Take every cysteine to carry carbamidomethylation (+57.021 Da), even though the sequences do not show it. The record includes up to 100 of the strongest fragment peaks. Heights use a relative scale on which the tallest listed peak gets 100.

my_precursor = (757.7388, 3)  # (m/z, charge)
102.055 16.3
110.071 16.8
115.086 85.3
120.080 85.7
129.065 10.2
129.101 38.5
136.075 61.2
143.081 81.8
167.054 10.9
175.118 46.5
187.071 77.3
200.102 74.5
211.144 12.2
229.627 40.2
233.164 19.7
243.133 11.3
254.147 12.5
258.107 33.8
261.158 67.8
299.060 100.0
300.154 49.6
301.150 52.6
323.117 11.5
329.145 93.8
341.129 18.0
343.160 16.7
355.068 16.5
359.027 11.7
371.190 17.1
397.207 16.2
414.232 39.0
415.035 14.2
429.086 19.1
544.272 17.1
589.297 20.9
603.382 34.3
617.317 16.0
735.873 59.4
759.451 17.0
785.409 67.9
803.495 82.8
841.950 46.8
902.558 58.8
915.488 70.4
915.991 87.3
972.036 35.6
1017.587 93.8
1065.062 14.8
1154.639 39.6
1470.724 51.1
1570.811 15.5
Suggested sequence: AAGEIFLVSDNHDVSLTTLLR [50%]; alternatively AAGEIFLVSDNHDVSLTTLIR [50%]
Peak identities (top candidate):
y_9: 1017.587
b_4: 329.145
y_16²⁺ iso1: 915.991
immonium F: 120.080
a_2: 115.086
y_7: 803.495
b_2: 143.081
GE internal: 187.071
b_3: 200.102
y_16²⁺: 915.488
y_14²⁺: 785.409
IF internal: 261.158
y_13²⁺: 735.873
y_8: 902.558
a_4: 301.150
GEI internal: 300.154
y_15²⁺: 841.950
y_1: 175.118
y_10: 1154.639
y_17²⁺: 972.036
y_5: 603.382
AGE internal: 258.107
b_6: 589.297
IF-CO internal: 233.164
AGEI internal: 371.190
immonium H: 110.071
immonium E: 102.055
y_19²⁺: 1065.062
EI internal: 243.133
AG internal: 129.065

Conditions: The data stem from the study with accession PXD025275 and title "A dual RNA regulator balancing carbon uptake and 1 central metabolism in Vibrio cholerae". Source organism: Vibrio cholerae O1 biovar El Tor str. N16961. Proteolytic enzyme: trypsin. The instrument in this experiment was Q Exactive Plus; ions were fragmented by HCD.